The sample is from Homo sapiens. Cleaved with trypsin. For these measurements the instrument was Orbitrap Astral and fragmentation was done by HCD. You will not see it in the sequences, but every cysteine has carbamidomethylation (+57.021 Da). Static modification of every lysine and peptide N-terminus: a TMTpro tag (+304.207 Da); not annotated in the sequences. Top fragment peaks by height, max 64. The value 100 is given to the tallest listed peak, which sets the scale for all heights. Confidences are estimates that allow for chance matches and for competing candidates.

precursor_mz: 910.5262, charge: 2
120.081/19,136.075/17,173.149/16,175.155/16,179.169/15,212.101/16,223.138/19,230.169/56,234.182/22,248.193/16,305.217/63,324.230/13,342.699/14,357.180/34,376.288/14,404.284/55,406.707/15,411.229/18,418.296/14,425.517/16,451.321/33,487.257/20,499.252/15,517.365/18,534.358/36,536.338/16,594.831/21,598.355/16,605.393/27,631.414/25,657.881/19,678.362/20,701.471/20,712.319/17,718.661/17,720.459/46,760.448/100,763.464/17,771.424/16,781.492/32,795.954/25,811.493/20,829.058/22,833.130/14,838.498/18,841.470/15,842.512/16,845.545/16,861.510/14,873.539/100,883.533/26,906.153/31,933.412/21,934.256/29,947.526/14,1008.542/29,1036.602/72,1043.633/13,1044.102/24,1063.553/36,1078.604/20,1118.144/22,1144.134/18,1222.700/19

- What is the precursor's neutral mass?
  1819.038 Da, from (m/z − 1.00728) × 2.

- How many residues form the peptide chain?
  Peptide length = 10 residues.

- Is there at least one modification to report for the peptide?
  Yes, specifically oxidation on M9.

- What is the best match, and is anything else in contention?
  VLNELYSVM[Oxidation]K
Posterior probability: 99%
Lower-ranked matches: none close

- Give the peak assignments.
  136.075 Imm-Y | 305.217 tag ion | 357.180 internal LNE | 376.288 a1 | 404.284 b1 | 451.321 y1 | 517.365 b2 | 534.358 y2-CH4SO | 598.355 y2 | 631.414 b3 | 720.459 y4-CH4SO | 760.448 b4 | 845.545 a5 | 873.539 b5 | 947.526 y5 | 1036.602 b6 | 1222.700 b8